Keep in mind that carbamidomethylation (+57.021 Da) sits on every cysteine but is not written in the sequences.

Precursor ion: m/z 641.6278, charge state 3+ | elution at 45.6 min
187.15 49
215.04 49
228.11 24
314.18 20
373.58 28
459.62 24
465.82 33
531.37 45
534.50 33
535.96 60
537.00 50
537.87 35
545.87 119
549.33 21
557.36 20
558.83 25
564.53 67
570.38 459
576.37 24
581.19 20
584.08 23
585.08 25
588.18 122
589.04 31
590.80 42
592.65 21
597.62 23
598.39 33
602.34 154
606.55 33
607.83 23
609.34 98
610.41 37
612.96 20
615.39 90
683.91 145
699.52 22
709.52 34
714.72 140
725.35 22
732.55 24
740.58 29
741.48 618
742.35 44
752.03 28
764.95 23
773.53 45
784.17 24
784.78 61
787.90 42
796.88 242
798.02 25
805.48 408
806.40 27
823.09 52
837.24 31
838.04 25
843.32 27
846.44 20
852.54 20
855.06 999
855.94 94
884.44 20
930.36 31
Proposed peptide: TIVQDYICSPHAESM(ox)R
Confidence in the match: very strong, 99%
Chemical formula: C80H127N23O28S2 | Matched intensity: 62% | Bonds covered: 9 of 15 | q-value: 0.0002 | Observed mass: 1921.862 Da
Explained peaks: a2 at 187.15, b2 at 215.04, b3 at 314.18, y8^2+ at 465.82, y9^2+ at 545.87, b5 at 557.36, y14^3+ at 570.38, y10^2+ at 602.34, y5 at 609.34, y5 isotope at 610.41, y11^2+ at 683.91, y12^2+ at 741.48, y13^2+ at 805.48, y7 at 843.32, y14^2+ at 855.06, y8 at 930.36

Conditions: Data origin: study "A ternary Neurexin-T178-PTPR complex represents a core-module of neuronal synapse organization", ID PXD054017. Species in the dataset: Mus musculus and Rattus norvegicus. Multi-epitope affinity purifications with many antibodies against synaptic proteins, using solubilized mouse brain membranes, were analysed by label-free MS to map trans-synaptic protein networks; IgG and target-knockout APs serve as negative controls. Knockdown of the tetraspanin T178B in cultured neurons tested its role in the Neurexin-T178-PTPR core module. Cleavage enzyme: trypsin. The fragments were produced by CID. Expect fragment mass errors of up to 0.5 m/z.